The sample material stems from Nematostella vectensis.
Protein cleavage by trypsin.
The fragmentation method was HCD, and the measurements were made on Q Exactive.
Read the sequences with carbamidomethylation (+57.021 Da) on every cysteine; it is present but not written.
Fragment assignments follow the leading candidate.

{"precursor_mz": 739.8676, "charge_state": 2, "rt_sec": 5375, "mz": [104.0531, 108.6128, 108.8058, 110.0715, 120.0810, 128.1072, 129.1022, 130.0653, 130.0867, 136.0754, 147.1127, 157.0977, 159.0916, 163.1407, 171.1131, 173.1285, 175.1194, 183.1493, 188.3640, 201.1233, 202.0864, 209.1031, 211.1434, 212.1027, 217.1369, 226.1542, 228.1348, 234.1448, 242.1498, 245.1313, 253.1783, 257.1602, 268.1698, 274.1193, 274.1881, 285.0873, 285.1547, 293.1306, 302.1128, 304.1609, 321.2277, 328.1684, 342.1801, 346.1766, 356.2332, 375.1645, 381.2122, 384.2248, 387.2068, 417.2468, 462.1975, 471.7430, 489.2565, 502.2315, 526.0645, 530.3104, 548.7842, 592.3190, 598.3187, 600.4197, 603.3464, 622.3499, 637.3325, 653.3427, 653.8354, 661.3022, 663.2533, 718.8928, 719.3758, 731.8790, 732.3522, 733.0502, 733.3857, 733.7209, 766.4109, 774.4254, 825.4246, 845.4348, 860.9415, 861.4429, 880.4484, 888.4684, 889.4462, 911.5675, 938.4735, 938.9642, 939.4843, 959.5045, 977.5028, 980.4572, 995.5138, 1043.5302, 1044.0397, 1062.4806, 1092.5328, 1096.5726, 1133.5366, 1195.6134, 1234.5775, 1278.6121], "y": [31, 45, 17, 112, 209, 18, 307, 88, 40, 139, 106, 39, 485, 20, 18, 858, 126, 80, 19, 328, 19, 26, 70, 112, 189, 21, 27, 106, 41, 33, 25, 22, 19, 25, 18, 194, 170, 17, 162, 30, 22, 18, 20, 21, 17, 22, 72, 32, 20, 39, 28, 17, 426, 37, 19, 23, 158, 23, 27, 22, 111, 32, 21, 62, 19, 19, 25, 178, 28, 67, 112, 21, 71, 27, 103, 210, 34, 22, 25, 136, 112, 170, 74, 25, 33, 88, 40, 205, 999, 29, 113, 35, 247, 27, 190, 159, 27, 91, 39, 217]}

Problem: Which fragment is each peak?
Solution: 175.1194 y1 +R, 304.1609 y2 +E, 417.2468 y3 +I, 603.3464 y5 +SV, 766.4109 y6 +Y, 880.4484 y7 +N, 977.5028 y8 +P, 489.2565 y8^2, 1092.5328 y9 +D, 1278.6121 y10 +W, 201.1233 b2 +TV, 387.2068 b3 +W, 502.2315 b4 +D, 1062.4806 b9, 959.5045 y8-18, 173.1285 a2, 212.1027 internal-PN, 274.1193 internal-WD-28, 302.1128 internal-WD, 375.1645 internal-PNY, 462.1975 internal-PNYS, 136.0754 imm Y, 159.0916 imm W

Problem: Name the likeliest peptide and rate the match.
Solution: TVWDPNYSVIER [firm]

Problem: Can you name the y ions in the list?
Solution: y1, y2, y3, y5, y6, y7, y8, y9 and y10.

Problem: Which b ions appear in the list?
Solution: b2, b3, b4 and b9.

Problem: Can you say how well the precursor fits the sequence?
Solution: Calculated m/z 739.8673 implies an error of +0.3 ppm.

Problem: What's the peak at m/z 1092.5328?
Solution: You are looking at y9 at m/z 1092.5328, which corresponds to the last 9 residues (DPNYSVIER), charge 1+.